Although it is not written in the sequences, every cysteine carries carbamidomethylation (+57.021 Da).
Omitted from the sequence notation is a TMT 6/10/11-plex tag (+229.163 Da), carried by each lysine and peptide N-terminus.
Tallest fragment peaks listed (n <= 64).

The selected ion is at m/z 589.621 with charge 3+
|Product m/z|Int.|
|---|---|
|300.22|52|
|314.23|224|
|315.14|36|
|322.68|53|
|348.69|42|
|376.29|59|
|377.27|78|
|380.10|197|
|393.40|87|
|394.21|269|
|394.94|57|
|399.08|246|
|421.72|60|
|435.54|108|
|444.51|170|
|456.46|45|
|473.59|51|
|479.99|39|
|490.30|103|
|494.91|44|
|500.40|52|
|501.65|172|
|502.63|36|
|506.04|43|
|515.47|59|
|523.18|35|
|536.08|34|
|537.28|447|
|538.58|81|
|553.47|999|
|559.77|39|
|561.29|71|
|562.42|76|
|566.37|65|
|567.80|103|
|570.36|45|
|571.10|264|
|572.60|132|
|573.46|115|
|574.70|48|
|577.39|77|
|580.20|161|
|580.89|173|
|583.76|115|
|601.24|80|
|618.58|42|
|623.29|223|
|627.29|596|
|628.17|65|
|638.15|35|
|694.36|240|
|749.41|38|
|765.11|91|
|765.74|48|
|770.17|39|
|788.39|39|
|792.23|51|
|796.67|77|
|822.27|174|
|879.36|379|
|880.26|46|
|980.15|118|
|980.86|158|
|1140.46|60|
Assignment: YPHCTGGAAGYIDR
Conf.: almost certain
Mods: only the fixed ones | Molecular formula: C74[13C]4H116N21[15N]O23S | Share of listed intensity explained: 46% | Cleavages seen: 9 of 13 | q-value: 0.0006 | From protein: Heparan-alpha-glucosaminide N-acetyltransferase (Hgsnat, Q3UDW8) | Protein positions: 452-465 | Species: Mus musculus | Precursor neutral mass: 1765.841 Da
Identified fragments: 314.23 b3(2+) | 394.21 b4(2+) | 490.30 b2 | 501.65 b7(2+) | 537.28 b8(2+) | 566.37 y4 | 571.10 y11(2+) | 572.60 b9(2+) | 583.76 parent-H2O(3+) | 601.24 b10(2+) | 623.29 y5 | 627.29 b3 | 628.17 b3+i | 694.36 y6 | 765.11 y7 | 822.27 y8 | 879.36 y9 | 880.26 y9+i | 1140.46 y11

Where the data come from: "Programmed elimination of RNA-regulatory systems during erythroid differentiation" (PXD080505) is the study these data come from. Species listed for the study: Homo sapiens and Mus musculus. Experimental condition: material: sorted blood reticulocytes; method: TMT multiplexed, SPS-MS3 with FAIMS; fraction: BPRP fraction 01. Enzyme: trypsin. Fragmentation was carried out by CID. Expect fragment mass errors of up to 0.5 m/z.